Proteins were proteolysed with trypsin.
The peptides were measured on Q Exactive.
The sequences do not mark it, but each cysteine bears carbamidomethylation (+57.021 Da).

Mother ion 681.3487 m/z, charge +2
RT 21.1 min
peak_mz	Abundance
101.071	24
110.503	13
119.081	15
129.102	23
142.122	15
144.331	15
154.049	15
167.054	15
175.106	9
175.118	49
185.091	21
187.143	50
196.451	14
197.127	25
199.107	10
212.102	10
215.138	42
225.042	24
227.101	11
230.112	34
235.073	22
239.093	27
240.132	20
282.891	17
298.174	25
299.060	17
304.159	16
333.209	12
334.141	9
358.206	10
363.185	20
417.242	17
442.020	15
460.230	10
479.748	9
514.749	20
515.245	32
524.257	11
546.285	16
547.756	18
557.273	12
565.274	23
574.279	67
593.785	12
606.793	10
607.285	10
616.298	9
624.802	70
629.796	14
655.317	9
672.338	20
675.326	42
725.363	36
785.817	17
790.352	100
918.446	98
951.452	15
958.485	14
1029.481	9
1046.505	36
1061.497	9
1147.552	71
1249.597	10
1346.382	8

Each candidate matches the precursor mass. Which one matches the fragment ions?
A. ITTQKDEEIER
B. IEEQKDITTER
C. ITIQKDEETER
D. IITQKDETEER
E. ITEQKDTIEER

A
Counting the matched b and y ions gives 12 for A, 3 for B, 6 for C, 3 for D and 7 for E.

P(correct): 0.99
Fragment matches: y1 (175.118), y2 (304.159), y3 (417.242), y4 (546.285), y5 (675.326), y6 (790.352), y7 (918.446), y8 (1046.505), y9 (1147.552), y9++ (574.279), y10++ (624.802), b2 (215.138), y8-NH3 (1029.481), y8-H2O++ (514.749), y8-NH3++ (515.245), y9-H2O++ (565.274), b2-H2O (197.127), b3-H2O (298.174), a2 (187.143), precursor-H2O++ (672.338), int(TQ-H2O) (212.102), int(TQ) (230.112), int(TQK) (358.206), imm Q (101.071)